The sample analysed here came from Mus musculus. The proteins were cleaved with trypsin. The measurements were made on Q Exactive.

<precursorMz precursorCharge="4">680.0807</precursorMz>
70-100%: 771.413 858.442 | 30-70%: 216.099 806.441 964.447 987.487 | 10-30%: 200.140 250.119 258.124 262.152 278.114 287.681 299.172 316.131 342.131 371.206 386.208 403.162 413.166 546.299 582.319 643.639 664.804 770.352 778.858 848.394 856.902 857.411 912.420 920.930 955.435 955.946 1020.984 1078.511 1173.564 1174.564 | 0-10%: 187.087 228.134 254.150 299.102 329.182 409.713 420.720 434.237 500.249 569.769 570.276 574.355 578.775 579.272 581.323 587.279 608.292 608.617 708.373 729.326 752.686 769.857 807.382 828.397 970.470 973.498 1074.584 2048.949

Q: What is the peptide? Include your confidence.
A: LANYTNLSQGVVEHEEDEDSRRR - confident, 99%

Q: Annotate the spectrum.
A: 287.681 is y4^2 | 299.172 is b3 | 329.182 is internal-TNL | 409.713 is y6^2 | 574.355 is y4 | 664.804 is y10^2 | 729.326 is y11^2 | 752.686 is y19^3 | 769.857 is y12-H2O^2 | 770.352 is y12-NH3^2 | 778.858 is y12^2 | 828.397 is b15^2 | 848.394 is b22^3 | 856.902 is y14^2 | 857.411 is y14^2 isotope | 912.420 is y15-NH3^2 | 920.930 is y15^2 | 955.435 is y16-H2O^2 | 955.946 is y16-NH3^2 | 964.447 is y16^2 | 987.487 is b9-H2O | 1020.984 is y17^2

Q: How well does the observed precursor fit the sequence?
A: Error +5.0 ppm vs. calculated m/z 680.0773.

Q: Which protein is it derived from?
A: Solute carrier family 12 member 7 (Slc12a7, Q9WVL3), residues 89 to 111; number of other genes with the same peptide: 1.